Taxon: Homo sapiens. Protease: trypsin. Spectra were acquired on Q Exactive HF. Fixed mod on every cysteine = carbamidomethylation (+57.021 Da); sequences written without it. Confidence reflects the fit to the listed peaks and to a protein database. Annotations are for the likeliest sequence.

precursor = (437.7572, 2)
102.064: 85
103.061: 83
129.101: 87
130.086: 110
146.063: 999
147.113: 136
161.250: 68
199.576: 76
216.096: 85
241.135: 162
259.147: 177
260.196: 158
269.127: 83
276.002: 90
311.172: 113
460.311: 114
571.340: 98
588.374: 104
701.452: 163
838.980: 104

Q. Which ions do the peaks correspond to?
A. 147.113 y1 +K | 260.196 y2 +I | 460.311 y4 +SI | 588.374 y5 +Q | 701.452 y6 +L | 129.101 y1-H2O | 130.086 y1-NH3 | 571.340 y5-NH3 | 269.127 b2-H2O | 146.063 a1 | 259.147 a2 | 216.096 internal QS

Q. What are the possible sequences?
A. {"[Acetyl]-MLQSIIK": "98%"}

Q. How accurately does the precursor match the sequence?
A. Referenced to the computed m/z of 437.7570, the error is +0.5 ppm.